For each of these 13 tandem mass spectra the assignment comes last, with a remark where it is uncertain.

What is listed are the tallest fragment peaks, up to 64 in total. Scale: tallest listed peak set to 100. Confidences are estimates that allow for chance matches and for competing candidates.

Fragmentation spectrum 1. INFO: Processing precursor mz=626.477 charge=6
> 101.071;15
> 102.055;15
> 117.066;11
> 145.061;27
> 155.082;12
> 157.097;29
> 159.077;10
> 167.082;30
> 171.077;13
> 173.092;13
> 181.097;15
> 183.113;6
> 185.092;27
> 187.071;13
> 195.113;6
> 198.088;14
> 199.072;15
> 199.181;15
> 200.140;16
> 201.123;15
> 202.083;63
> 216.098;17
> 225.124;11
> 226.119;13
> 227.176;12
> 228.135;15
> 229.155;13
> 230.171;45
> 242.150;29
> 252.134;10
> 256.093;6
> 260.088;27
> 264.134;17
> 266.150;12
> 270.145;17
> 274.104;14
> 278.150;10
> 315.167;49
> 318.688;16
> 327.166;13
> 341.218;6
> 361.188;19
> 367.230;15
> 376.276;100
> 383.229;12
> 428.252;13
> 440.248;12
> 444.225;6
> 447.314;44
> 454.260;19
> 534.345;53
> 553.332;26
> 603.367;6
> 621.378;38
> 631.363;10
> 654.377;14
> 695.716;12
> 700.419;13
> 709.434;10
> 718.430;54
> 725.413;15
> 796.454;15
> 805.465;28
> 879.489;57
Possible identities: not identified
Precursor neutral mass: 3752.818 Da

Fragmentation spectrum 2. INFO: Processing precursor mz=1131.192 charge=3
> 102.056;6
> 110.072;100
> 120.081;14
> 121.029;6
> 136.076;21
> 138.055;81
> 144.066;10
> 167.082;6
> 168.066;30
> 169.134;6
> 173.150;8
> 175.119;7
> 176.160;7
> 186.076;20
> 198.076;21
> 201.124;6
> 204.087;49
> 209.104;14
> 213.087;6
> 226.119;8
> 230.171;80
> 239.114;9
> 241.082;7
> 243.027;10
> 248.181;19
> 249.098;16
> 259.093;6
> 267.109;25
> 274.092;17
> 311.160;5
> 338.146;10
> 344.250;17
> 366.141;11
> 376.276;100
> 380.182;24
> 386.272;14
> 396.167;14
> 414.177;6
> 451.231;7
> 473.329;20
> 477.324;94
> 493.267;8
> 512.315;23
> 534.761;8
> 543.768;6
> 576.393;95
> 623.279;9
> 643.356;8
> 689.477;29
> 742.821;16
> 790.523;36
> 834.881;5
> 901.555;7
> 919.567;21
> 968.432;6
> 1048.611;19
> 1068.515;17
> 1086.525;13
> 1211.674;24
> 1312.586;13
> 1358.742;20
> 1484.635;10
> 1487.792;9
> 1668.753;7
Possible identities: no peptide assigned
Precursor neutral mass: 3390.554 Da

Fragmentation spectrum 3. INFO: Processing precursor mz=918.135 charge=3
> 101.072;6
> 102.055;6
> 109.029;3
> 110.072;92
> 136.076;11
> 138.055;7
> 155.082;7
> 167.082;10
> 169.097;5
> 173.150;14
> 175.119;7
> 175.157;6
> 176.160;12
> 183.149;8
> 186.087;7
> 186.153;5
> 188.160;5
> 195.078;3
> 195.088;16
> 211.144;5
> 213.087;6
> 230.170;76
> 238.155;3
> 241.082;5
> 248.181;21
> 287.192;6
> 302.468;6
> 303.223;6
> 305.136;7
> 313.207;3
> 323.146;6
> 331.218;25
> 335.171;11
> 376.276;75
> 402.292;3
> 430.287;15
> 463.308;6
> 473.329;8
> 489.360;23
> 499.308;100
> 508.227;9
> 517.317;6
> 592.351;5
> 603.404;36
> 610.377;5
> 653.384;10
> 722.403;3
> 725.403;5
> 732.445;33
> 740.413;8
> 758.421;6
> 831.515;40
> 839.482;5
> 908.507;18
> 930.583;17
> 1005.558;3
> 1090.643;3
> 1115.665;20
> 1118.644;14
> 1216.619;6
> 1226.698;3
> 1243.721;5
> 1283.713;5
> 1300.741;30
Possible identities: none found
Precursor neutral mass: 2751.383 Da

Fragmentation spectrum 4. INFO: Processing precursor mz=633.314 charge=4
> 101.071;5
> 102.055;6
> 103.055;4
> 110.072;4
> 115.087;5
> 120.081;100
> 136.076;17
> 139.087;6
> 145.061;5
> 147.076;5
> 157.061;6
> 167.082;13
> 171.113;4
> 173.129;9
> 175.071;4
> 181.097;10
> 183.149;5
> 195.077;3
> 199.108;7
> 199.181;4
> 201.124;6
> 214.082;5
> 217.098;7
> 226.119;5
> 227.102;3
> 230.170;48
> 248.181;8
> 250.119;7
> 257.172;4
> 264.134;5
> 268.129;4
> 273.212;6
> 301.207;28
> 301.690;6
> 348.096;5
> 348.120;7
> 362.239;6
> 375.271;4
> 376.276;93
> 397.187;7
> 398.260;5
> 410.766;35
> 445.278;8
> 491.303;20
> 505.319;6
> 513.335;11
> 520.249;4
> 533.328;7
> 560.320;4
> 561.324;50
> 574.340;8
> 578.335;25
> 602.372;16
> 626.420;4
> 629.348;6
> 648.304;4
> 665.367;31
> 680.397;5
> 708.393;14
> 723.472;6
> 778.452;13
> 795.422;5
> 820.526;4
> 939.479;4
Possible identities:
- [TMT6plex]-APYFSGSSTFS[Phospho]PTILSSDK[TMT6plex] [45%]
- [TMT6plex]-APYFSGSS[Phospho]TFSPTILSSDK[TMT6plex] [20%]
- [TMT6plex]-APYFSGSST[Phospho]FSPTILSSDK[TMT6plex] [10%]
- [TMT6plex]-APYFSGS[Phospho]STFSPTILSSDK[TMT6plex] [5%]
Precursor neutral mass: 2529.227 Da
What each peak is (top candidate):
> 101.071;5 (?)
> 102.055;6 (?)
> 103.055;4 (?)
> 110.072;4 (?)
> 115.087;5 (?)
> 120.081;100 (Imm-F)
> 136.076;17 (Imm-Y)
> 139.087;6 (?)
> 145.061;5 (int(SG))
> 147.076;5 (int(SS-28))
> 157.061;6 (int(SS-18))
> 167.082;13 (?)
> 171.113;4 (int(PT-28))
> 173.129;9 (int(LS-28))
> 175.071;4 (int(SS))
> 181.097;10 (int(PT-18))
> 183.149;5 (?)
> 195.077;3 (?)
> 199.108;7 (int(PT))
> 199.181;4 (?)
> 201.124;6 (int(LS))
> 214.082;5 (?)
> 217.098;7 (?)
> 226.119;5 (?)
> 227.102;3 (?)
> 230.170;48 (tag ion)
> 248.181;8 (?)
> 250.119;7 (?)
> 257.172;4 (?)
> 264.134;5 (?)
> 268.129;4 (?)
> 273.212;6 (a1)
> 301.207;28 (b1)
> 301.690;6 (?)
> 348.096;5 (?)
> 348.120;7 (?)
> 362.239;6 (?)
> 375.271;4 (?)
> 376.276;93 (y1)
> 397.187;7 (?)
> 398.260;5 (b2)
> 410.766;35 (?)
> 445.278;8 (?)
> 491.303;20 (y2)
> 505.319;6 (?)
> 513.335;11 (?)
> 520.249;4 (?)
> 533.328;7 (a3)
> 560.320;4 (y3-18)
> 561.324;50 (b3)
> 574.340;8 (?)
> 578.335;25 (y3)
> 602.372;16 (?)
> 626.420;4 (?)
> 629.348;6 (?)
> 648.304;4 (?)
> 665.367;31 (y4)
> 680.397;5 (a4)
> 708.393;14 (b4)
> 723.472;6 (?)
> 778.452;13 (y5)
> 795.422;5 (b5)
> 820.526;4 (?)
> 939.479;4 (b7)

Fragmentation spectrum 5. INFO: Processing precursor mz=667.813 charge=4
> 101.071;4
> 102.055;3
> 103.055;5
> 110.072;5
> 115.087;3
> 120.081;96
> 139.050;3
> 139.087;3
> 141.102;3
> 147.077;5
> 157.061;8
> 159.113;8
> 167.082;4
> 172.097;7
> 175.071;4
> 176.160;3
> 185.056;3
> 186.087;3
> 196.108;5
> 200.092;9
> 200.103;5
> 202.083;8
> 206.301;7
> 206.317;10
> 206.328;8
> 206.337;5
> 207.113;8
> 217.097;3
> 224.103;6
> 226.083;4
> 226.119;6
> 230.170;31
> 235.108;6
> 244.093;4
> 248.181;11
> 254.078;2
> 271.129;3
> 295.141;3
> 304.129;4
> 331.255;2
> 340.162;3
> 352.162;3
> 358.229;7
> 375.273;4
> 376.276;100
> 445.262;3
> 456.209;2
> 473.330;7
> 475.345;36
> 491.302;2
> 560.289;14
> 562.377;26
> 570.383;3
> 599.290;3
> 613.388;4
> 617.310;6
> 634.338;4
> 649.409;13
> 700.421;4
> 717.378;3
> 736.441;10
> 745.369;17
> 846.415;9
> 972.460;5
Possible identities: no peptide assigned
Precursor neutral mass: 2667.223 Da

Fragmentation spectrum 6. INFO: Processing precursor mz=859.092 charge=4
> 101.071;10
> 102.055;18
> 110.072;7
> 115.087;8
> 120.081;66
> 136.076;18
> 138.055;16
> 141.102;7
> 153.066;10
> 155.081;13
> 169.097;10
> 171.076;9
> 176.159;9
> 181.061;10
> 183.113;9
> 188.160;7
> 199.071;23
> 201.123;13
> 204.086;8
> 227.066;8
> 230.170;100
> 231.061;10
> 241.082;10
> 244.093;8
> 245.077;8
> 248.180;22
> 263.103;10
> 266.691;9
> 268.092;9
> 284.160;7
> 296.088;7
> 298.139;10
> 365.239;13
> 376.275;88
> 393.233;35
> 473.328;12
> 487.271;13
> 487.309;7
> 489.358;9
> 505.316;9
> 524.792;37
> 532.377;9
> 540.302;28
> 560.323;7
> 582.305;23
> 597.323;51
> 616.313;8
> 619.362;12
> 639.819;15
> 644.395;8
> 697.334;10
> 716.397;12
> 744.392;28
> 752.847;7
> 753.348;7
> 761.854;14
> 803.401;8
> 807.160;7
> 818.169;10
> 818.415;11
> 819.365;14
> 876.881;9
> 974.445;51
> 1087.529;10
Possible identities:
- [TMT6plex]-YFGFDDLS[Phospho]ES[Phospho]EDDEDDDC[Carbamidomethyl]QVERK[TMT6plex] as its M+2 isotope [99%]
Precursor neutral mass: 3432.339 Da (M+2 peak)
Residues the ladder does not order: S8-E11, C18-E21
What each peak is:
> 101.071;10 (Imm-Q)
> 102.055;18 (Imm-E)
> 110.072;7 (?)
> 115.087;8 (?)
> 120.081;66 (Imm-F)
> 136.076;18 (Imm-Y)
> 138.055;16 (?)
> 141.102;7 (?)
> 153.066;10 (?)
> 155.081;13 (?)
> 169.097;10 (?)
> 171.076;9 (?)
> 176.159;9 (?)
> 181.061;10 (?)
> 183.113;9 (?)
> 188.160;7 (?)
> 199.071;23 (?)
> 201.123;13 (?)
> 204.086;8 (?)
> 227.066;8 (int(ED-18))
> 230.170;100 (tag ion)
> 231.061;10 (int(DD))
> 241.082;10 (?)
> 244.093;8 (?)
> 245.077;8 (int(ED))
> 248.180;22 (?)
> 263.103;10 (int(FD))
> 266.691;9 (y2^2)
> 268.092;9 (?)
> 284.160;7 (?)
> 296.088;7 (?)
> 298.139;10 (?)
> 365.239;13 (a1)
> 376.275;88 (y1)
> 393.233;35 (b1)
> 473.328;12 (?)
> 487.271;13 (?)
> 487.309;7 (?)
> 489.358;9 (?)
> 505.316;9 (?)
> 524.792;37 (y6^2)
> 532.377;9 (y2)
> 540.302;28 (b2)
> 560.323;7 (?)
> 582.305;23 (y7^2)
> 597.323;51 (b3)
> 616.313;8 (?)
> 619.362;12 (?)
> 639.819;15 (y8^2)
> 644.395;8 (y3-17)
> 697.334;10 (y9^2)
> 716.397;12 (a4)
> 744.392;28 (b4)
> 752.847;7 (y10-18^2)
> 753.348;7 (y10-18^2 M+1)
> 761.854;14 (y10^2)
> 803.401;8 (?)
> 807.160;7 (?)
> 818.169;10 (?)
> 818.415;11 (?)
> 819.365;14 (y11^2)
> 876.881;9 (y12^2)
> 974.445;51 (b6)
> 1087.529;10 (b7)

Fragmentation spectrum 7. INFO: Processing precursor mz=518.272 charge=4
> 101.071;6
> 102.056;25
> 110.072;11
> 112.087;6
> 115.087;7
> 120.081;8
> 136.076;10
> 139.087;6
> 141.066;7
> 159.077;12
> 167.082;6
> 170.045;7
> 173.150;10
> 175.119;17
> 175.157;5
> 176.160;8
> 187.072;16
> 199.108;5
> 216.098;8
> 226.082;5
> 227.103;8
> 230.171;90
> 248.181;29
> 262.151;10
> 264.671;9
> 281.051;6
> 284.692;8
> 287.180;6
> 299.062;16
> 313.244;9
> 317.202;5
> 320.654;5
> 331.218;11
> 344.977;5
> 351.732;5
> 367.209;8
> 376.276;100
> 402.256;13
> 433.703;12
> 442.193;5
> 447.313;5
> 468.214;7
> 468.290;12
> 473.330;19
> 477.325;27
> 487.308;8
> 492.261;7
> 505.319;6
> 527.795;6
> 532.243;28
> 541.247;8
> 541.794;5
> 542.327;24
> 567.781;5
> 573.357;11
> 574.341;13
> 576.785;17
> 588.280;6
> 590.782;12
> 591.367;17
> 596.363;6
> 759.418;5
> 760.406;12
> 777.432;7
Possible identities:
- [TMT6plex]-SRS[Phospho]PESQVIGENTK[TMT6plex] [95%]
Precursor neutral mass: 2069.059 Da
Residues the ladder does not order: R2-S3, P4-E5, S6-Q7, G10-E11
What each peak is:
> 101.071;6 (Imm-Q)
> 102.056;25 (Imm-E)
> 110.072;11 (?)
> 112.087;6 (Imm-R-17)
> 115.087;7 (?)
> 120.081;8 (?)
> 136.076;10 (?)
> 139.087;6 (?)
> 141.066;7 (?)
> 159.077;12 (?)
> 167.082;6 (?)
> 170.045;7 (?)
> 173.150;10 (?)
> 175.119;17 (?)
> 175.157;5 (?)
> 176.160;8 (?)
> 187.072;16 (?)
> 199.108;5 (?)
> 216.098;8 (?)
> 226.082;5 (?)
> 227.103;8 (?)
> 230.171;90 (tag ion)
> 248.181;29 (?)
> 262.151;10 (?)
> 264.671;9 (?)
> 281.051;6 (?)
> 284.692;8 (?)
> 287.180;6 (y3-18^2)
> 299.062;16 (?)
> 313.244;9 (?)
> 317.202;5 (b1)
> 320.654;5 (b3^2)
> 331.218;11 (?)
> 344.977;5 (?)
> 351.732;5 (?)
> 367.209;8 (?)
> 376.276;100 (y1)
> 402.256;13 (?)
> 433.703;12 (b5^2)
> 442.193;5 (int(PESQ))
> 447.313;5 (?)
> 468.214;7 (b6-18^2)
> 468.290;12 (?)
> 473.330;19 (?)
> 477.325;27 (y2)
> 487.308;8 (?)
> 492.261;7 (b7-98^2)
> 505.319;6 (?)
> 527.795;6 (?)
> 532.243;28 (b7-18^2)
> 541.247;8 (b7^2)
> 541.794;5 (b8-98^2)
> 542.327;24 (b3-98)
> 567.781;5 (?)
> 573.357;11 (y3-18)
> 574.341;13 (y3-17)
> 576.785;17 (?)
> 588.280;6 (?)
> 590.782;12 (b8^2)
> 591.367;17 (y3)
> 596.363;6 (?)
> 759.418;5 (y5-18)
> 760.406;12 (y5-17)
> 777.432;7 (y5)

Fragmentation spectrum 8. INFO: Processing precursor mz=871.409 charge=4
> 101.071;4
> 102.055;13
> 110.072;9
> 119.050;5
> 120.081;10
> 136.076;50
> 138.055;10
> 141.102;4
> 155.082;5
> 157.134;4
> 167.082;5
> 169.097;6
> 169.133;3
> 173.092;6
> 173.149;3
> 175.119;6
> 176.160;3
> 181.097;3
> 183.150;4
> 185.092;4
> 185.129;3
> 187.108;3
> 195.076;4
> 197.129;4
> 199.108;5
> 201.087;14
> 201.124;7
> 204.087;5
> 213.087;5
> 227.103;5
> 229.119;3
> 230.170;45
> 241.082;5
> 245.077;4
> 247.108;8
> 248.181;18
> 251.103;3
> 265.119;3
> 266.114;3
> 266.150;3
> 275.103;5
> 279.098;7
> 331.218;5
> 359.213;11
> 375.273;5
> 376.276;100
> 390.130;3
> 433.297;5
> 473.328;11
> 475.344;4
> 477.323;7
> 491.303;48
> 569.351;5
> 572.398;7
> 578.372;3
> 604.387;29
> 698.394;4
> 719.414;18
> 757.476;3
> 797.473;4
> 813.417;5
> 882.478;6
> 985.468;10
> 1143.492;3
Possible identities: no reliable match
Precursor neutral mass: 3481.607 Da

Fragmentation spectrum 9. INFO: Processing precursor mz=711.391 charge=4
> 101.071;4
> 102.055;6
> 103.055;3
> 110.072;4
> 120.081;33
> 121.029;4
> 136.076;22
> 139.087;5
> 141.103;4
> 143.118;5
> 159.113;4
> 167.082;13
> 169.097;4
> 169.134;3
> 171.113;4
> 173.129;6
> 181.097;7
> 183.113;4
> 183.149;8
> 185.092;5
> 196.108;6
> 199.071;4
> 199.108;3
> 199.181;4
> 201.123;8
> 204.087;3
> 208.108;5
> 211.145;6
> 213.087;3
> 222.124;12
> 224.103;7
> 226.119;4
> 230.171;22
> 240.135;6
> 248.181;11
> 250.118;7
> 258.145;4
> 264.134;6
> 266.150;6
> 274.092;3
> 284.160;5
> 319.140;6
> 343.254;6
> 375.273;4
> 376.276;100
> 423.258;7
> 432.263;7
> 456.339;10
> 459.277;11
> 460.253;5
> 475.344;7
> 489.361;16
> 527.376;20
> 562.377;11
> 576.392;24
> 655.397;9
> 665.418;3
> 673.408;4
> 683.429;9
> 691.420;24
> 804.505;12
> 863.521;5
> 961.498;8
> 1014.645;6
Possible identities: none found
Precursor neutral mass: 2841.535 Da

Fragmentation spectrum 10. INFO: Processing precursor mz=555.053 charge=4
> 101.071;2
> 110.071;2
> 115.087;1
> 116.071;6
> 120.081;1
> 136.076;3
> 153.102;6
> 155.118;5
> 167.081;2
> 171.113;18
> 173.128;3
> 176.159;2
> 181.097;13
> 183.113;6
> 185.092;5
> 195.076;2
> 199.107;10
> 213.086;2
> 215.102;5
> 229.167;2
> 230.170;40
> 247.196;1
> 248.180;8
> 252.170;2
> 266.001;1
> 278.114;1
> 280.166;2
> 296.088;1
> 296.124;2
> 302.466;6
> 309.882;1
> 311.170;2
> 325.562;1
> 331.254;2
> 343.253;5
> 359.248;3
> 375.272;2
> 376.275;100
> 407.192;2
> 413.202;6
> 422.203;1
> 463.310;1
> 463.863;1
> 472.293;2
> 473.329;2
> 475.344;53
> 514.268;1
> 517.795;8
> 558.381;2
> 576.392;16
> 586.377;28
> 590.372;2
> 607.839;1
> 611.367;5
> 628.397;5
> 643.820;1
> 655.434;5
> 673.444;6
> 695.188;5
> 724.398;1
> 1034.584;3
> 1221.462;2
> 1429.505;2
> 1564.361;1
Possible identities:
- [TMT6plex]-LERPPET[Phospho]PTVDPTVK[TMT6plex] [98%]
Precursor neutral mass: 2216.183 Da
Residues the ladder does not order: P4-D11
What each peak is:
> 101.071;2 (?)
> 110.071;2 (?)
> 115.087;1 (?)
> 116.071;6 (?)
> 120.081;1 (?)
> 136.076;3 (?)
> 153.102;6 (?)
> 155.118;5 (?)
> 167.081;2 (?)
> 171.113;18 (int(PT-28))
> 173.128;3 (?)
> 176.159;2 (?)
> 181.097;13 (int(PT-18))
> 183.113;6 (?)
> 185.092;5 (int(DP-28))
> 195.076;2 (?)
> 199.107;10 (int(PT))
> 213.086;2 (int(DP))
> 215.102;5 (int(VD))
> 229.167;2 (?)
> 230.170;40 (tag ion)
> 247.196;1 (?)
> 248.180;8 (?)
> 252.170;2 (?)
> 266.001;1 (?)
> 278.114;1 (?)
> 280.166;2 (?)
> 296.088;1 (?)
> 296.124;2 (?)
> 302.466;6 (?)
> 309.882;1 (?)
> 311.170;2 (?)
> 325.562;1 (?)
> 331.254;2 (?)
> 343.253;5 (b1)
> 359.248;3 (y1-17)
> 375.272;2 (?)
> 376.275;100 (y1)
> 407.192;2 (?)
> 413.202;6 (int(PTVD))
> 422.203;1 (?)
> 463.310;1 (?)
> 463.863;1 (?)
> 472.293;2 (b2)
> 473.329;2 (?)
> 475.344;53 (y2)
> 514.268;1 (?)
> 517.795;8 (b7-98^2)
> 558.381;2 (y3-18)
> 576.392;16 (y3)
> 586.377;28 (?)
> 590.372;2 (?)
> 607.839;1 (?)
> 611.367;5 (b3-17)
> 628.397;5 (b3)
> 643.820;1 (?)
> 655.434;5 (y4-18)
> 673.444;6 (y4)
> 695.188;5 (?)
> 724.398;1 (?)
> 1034.584;3 (b7-98)
> 1221.462;2 (?)
> 1429.505;2 (?)
> 1564.361;1 (?)

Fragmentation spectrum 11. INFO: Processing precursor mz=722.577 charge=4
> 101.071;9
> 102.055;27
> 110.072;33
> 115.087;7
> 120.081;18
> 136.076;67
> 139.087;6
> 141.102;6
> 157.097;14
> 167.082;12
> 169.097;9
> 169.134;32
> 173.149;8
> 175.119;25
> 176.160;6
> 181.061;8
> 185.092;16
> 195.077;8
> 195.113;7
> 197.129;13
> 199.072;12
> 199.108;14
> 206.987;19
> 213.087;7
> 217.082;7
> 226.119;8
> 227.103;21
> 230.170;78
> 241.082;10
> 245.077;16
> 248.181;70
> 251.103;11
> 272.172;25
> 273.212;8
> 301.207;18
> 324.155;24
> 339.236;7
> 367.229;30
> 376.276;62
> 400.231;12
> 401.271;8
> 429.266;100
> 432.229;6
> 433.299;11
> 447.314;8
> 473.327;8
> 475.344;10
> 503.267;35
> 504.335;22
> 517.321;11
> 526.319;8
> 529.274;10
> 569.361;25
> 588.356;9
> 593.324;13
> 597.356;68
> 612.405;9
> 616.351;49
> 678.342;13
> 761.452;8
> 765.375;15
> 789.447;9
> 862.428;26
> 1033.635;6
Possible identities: no peptide assigned
Precursor neutral mass: 2886.279 Da

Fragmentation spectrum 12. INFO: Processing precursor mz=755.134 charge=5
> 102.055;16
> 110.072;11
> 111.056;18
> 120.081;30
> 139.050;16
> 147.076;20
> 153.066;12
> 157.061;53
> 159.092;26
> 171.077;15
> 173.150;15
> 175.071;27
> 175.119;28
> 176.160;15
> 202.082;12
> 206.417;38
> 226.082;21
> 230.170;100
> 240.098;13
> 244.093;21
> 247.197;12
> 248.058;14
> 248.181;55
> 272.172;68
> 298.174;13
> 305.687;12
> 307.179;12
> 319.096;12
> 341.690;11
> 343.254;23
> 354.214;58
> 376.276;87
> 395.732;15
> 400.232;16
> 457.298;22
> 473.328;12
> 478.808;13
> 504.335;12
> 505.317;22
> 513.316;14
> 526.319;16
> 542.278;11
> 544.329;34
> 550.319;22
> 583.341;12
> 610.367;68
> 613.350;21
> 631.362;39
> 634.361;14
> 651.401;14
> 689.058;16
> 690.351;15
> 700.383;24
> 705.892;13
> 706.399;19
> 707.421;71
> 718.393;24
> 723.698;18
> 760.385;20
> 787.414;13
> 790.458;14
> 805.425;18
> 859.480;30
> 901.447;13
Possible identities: no reliable match
Precursor neutral mass: 3770.634 Da

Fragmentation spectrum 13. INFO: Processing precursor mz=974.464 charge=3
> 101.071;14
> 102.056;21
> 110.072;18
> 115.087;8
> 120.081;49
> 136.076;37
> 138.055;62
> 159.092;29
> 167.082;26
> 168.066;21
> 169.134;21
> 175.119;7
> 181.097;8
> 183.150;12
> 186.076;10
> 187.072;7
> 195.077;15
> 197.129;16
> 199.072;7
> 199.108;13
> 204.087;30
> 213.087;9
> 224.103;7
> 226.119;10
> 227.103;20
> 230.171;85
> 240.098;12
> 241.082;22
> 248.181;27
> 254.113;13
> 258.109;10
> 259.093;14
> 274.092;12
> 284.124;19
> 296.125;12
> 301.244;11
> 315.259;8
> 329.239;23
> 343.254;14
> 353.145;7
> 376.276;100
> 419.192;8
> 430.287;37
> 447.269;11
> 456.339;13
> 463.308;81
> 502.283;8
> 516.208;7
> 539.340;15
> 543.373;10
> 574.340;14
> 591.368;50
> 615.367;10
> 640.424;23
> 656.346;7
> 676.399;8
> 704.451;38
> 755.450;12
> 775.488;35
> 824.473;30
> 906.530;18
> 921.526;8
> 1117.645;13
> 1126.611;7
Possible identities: not identified
Precursor neutral mass: 2920.370 Da

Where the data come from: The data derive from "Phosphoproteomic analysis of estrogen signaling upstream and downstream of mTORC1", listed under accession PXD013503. Taxon: Homo sapiens. The study examines how estrogen signaling in breast cancer cells acts upstream and downstream of mTORC1 by comparing phosphoproteomes of cells treated with estrogen alone or with estrogen plus the mTOR inhibitor rapamycin. The samples were TMT-labelled and pooled, and each run holds all conditions mixed. Instrument of acquisition: Q Exactive.